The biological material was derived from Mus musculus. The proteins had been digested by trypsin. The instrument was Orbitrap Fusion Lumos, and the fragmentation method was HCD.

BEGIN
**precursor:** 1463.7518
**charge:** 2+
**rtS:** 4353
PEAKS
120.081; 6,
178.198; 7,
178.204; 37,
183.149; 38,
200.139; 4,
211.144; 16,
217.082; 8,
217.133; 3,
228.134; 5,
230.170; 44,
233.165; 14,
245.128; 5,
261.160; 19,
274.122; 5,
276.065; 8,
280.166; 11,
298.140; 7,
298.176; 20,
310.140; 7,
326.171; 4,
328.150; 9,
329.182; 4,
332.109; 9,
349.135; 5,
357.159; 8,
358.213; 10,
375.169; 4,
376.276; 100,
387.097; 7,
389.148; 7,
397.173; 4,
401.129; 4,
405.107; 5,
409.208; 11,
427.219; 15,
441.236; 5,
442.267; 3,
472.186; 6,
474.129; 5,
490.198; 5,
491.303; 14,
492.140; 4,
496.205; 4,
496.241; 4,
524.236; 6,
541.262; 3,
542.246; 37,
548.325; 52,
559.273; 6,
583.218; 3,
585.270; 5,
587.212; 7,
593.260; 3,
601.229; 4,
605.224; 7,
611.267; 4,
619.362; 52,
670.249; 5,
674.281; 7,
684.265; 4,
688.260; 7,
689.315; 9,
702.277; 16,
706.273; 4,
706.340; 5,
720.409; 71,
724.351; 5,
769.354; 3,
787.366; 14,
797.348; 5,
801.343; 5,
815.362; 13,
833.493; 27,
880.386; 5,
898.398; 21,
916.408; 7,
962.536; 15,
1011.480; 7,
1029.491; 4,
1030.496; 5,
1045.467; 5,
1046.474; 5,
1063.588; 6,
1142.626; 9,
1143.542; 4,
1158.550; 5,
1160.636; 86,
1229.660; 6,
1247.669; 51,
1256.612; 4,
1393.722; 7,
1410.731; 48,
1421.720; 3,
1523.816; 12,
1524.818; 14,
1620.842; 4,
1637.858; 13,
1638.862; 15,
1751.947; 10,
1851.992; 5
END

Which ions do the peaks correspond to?
ion	m/z
y1	376.276
y2	491.303
y3	548.325
y4	619.362
y5	720.409
y6	833.493
y7	962.536
y8	1063.588
y9	1160.636
y10	1247.669
y11	1410.731
y12	1523.816
y13	1637.858
y15	1851.992
b2	261.160
b3	358.213
y9-H2O	1142.626
y10-H2O	1229.660
y13-NH3	1620.842
b10-H2O	1158.550
a2	233.165
internal-PI-CO	183.149
internal-LN-CO	200.139
internal-PI	211.144
internal-SE	217.082
internal-FP-CO	217.133
internal-LN	228.134
internal-FP	245.128
internal-C(+57.02)L	274.122
internal-DC(+57.02)	276.065
internal-PIS-H2O	280.166
internal-PIS	298.176
internal-PTE-H2O	310.140
internal-PTE	328.150
internal-TLN	329.182
internal-SED	332.109
internal-C(+57.02)LT-H2O	357.159
internal-C(+57.02)LT	375.169
internal-EDC(+57.02)-H2O	387.097
internal-DC(+57.02)L	389.148
internal-EDC(+57.02)	405.107
internal-PISE	427.219
internal-PTEI	441.236
internal-LTLN	442.267
internal-DC(+57.02)LT	490.198
internal-SEDC(+57.02)	492.140
internal-PISED	542.246
internal-PISEDC(+57.02)	702.277
F immonium	120.081
whole tag	230.170
y12 iso1	1524.818
y13 iso1	1638.862

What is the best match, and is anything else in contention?
IFPISEDC(+57.02)LTLNIYSPTEITAGDK(+229.16)
P(correct): 0.99

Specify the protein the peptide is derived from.
Carboxylesterase 3A (Ces3a, Q63880), residues 120 to 143; it is shared, with other genes numbering 1.

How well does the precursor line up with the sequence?
That is an error of +0.2 ppm, since the calculated m/z is 1463.7515.

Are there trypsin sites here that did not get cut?
Zero.